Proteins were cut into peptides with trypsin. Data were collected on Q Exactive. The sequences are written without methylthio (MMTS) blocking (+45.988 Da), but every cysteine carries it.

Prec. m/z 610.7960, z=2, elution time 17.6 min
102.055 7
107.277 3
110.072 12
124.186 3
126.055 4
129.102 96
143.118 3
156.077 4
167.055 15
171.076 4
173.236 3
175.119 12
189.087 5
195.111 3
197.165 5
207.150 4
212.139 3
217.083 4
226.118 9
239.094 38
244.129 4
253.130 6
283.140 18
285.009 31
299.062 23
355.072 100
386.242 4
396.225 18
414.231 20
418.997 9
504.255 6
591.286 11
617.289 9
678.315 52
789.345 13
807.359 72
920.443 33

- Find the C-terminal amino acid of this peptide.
  R (arginine).

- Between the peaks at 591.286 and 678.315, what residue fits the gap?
  The gap equals 87.029 and corresponds to serine (S), which has a residue mass of 87.032.

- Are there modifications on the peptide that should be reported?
  No modifications to list.

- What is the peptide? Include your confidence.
  GDKLESSSGANR (very high, 99%)

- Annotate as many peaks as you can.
    175.119 y1
  504.255 y5
  591.286 y6
  678.315 y7
  807.359 y8
  920.443 y9
  414.231 b4
  789.345 y8-H2O
  283.140 b3-H2O
  396.225 b4-H2O
  386.242 a4
  102.055 imm E

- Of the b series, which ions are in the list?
  b4.

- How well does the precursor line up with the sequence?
  Referenced to the computed m/z of 610.7969, the error is -1.5 ppm.

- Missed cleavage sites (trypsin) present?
  1 in total, after K3.